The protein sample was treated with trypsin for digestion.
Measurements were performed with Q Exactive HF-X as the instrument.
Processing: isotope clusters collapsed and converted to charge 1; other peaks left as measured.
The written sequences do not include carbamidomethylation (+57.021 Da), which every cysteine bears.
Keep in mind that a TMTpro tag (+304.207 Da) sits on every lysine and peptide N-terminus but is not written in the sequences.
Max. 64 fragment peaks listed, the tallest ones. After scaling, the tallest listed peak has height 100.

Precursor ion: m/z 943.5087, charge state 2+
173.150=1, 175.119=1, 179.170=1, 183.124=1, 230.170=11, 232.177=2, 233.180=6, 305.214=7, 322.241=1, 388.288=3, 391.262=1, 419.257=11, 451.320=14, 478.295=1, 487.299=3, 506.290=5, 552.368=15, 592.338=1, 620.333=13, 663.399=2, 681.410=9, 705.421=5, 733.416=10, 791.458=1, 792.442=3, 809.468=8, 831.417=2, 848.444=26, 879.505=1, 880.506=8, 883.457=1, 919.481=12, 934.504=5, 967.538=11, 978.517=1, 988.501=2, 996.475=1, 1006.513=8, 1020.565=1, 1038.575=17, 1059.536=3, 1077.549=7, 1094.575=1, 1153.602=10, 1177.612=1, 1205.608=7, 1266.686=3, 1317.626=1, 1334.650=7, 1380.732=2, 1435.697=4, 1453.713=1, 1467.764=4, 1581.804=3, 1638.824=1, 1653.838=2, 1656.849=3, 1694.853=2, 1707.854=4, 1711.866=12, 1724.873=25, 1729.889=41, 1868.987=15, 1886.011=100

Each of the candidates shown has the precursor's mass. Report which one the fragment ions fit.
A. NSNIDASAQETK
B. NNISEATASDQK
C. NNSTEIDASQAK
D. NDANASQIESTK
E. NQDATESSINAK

The answer is NSNIDASAQETK, option A. The matched b and y ions number 22 for A, 6 for B, 6 for C, 6 for D and 4 for E.

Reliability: 99%
Annotation: 305.214 -> intact tag | 391.262 -> a1 | 419.257 -> b1 | 451.320 -> y1 | 478.295 -> a2 | 506.290 -> b2 | 552.368 -> y2 | 592.338 -> a3 | 620.333 -> b3 | 663.399 -> y3-18 | 681.410 -> y3 | 705.421 -> a4 | 733.416 -> b4 | 791.458 -> y4-18 | 792.442 -> y4-17 | 809.468 -> y4 | 831.417 -> b5-17 | 848.444 -> b5 | 880.506 -> y5 | 919.481 -> b6 | 934.504 -> p-18^2 | 967.538 -> y6 | 978.517 -> a7 | 988.501 -> b7-18 | 1006.513 -> b7 | 1020.565 -> y7-18 | 1038.575 -> y7 | 1059.536 -> b8-18 | 1077.549 -> b8 | 1153.602 -> y8 | 1177.612 -> a9 | 1205.608 -> b9 | 1266.686 -> y9 | 1317.626 -> b10-17 | 1334.650 -> b10 | 1380.732 -> y10 | 1435.697 -> b11 | 1467.764 -> y11 | 1886.011 -> p